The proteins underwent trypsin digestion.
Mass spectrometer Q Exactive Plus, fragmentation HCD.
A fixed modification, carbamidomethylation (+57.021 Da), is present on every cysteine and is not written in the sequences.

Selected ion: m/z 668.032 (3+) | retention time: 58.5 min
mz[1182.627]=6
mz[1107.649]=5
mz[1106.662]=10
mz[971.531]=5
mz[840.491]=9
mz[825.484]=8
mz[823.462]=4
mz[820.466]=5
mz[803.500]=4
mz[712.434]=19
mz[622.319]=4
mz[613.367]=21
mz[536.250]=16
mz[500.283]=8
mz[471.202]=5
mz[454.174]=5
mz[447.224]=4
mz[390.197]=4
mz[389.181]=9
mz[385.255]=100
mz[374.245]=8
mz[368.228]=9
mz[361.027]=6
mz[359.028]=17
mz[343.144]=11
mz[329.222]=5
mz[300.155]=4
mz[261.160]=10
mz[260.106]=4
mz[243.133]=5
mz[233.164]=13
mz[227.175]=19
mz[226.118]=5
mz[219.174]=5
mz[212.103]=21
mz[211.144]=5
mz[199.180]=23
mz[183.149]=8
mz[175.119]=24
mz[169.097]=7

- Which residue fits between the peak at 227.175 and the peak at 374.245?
  Gap 147.070: phenylalanine (F), residue mass 147.068.

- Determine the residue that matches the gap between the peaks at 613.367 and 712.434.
  The match is valine (V): gap 99.067, residue mass 99.068.

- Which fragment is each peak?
  y1 +R 175.119
y3 +PL 385.255
y4 +D 500.283
y5 +L 613.367
y6 +V 712.434
y7 +Q 840.491
y8 +M 971.531
y10 +PN 1182.627
b2 +IL 227.175
b3 +F 374.245
b7 820.466
y3-NH3 368.228
y7-NH3 823.462
a2 199.180
internal-PL-CO 183.149
internal-PL 211.144
internal-PN 212.103
internal-LF-CO 233.164
internal-LE 243.133
internal-MQ 260.106
internal-LF 261.160
internal-LEG 300.155
internal-PNM 343.144
internal-FLEG 447.224
internal-PNMQ 471.202

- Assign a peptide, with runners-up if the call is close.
  * ILFLEGFPNMQVLDPLR: 99%

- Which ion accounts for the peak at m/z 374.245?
  That's b3 at m/z 374.245, in other words the first 3 residues (ILF), charge 1+.

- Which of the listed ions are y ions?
  y1, y3, y4, y5, y6, y7, y8 and y10.

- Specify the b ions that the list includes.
  b2, b3 and b7.

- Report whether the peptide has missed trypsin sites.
  No missed cleavages.